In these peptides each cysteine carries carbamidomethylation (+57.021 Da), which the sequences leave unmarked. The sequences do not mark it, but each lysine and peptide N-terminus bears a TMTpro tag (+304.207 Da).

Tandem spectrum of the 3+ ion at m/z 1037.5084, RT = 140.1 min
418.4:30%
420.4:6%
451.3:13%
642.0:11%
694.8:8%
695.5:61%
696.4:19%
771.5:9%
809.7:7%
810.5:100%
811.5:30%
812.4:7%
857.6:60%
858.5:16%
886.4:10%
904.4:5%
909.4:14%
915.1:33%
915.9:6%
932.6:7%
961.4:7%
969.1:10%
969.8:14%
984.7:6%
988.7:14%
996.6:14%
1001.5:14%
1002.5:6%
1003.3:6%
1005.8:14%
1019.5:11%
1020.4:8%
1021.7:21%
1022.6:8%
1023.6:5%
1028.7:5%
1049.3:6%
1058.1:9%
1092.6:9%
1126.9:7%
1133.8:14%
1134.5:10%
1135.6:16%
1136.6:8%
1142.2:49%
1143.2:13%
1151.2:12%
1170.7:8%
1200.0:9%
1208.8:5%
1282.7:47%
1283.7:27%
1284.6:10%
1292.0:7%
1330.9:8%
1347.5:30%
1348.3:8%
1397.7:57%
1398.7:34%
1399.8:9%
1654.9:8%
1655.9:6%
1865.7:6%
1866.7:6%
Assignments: y1 at 451.3, y3 at 695.5, y4 at 810.5, y6 at 996.6, y12^2 at 857.6, y13^2 at 915.1, y14^2 at 988.7, y16^2 at 1126.9, y17^2 at 1170.7, y20^2 at 1347.5, b1 at 418.4, b4 at 771.5, b6 at 1021.7, b7 at 1135.6, b8 at 1282.7, b8^2 at 642.0, b9 at 1397.7, b15^2 at 1058.1, b17^2 at 1151.2, b18^2 at 1208.8, b20^2 at 1330.9, b14-18^2 at 984.7, b16-18^2 at 1092.6, b17-18^2 at 1142.2, y3 iso1 at 696.4, y4 iso1 at 811.5, b6 iso1 at 1022.6, b7 iso1 at 1136.6, b8 iso1 at 1283.7, b9 iso1 at 1398.7
Possible sequences:
#1 LPQQSYNFDPDTCDESVDPFK [0.99]
Calculated monoisotopic mass: 3109.4836 Da
Precursor mass error: +6.4 ppm
Share of listed intensity explained: 72%
Backbone bonds with an ion: 11 of 20
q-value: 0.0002
Source protein: Transforming acidic coiled-coil-containing protein 2 (TACC2, O95359)
Species: Homo sapiens
Order not shown by the fragments: P2-Q4, P10-E15, S16-V17, P19-F20

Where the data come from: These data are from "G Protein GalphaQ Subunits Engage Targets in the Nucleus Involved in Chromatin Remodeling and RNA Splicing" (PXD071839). Sample organism: Homo sapiens. Sample details: strain: HEK293A; material: cells; extract: streptavidin pulldown of biotinylated proteins; multiplexed conditions: Galphaq(Q209L)-TurboID, Galphaq(wild type)-TurboID, TurboID-CaaX control. Enzyme used for proteolysis: trypsin. The peptide ions were fragmented by CID; the mass spectrometer was Orbitrap Fusion. Fragment m/z values are accurate only to about 0.5.